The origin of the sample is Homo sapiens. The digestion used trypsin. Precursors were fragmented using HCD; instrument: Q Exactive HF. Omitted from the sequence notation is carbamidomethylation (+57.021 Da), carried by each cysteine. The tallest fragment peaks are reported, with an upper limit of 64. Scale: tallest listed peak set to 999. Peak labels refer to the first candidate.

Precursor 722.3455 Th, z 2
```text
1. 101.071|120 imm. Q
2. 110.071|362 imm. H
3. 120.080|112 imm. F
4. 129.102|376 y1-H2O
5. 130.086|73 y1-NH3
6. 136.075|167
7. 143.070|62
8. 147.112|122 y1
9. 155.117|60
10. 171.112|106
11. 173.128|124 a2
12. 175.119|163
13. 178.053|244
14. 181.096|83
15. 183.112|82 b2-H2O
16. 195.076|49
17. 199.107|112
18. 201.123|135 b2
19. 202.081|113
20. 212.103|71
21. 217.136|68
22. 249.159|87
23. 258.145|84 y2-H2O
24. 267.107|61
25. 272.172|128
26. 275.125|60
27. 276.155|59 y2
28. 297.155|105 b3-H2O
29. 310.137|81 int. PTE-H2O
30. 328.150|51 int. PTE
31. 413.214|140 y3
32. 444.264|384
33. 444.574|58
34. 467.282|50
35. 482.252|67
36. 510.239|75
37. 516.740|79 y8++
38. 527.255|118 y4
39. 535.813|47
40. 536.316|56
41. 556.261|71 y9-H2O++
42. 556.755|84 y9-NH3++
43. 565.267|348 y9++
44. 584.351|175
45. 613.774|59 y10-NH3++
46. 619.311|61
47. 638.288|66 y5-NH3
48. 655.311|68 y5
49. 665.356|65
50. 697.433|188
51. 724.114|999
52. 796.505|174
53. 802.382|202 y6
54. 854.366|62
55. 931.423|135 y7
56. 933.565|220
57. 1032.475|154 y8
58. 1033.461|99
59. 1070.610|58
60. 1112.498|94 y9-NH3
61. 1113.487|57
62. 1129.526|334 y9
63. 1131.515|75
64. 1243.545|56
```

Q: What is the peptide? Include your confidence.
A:
#1 ISNPTEFQNHEK 99%

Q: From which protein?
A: Nucleolar and spindle-associated protein 1 (NUSAP1, Q9BXS6), residues 110 to 121.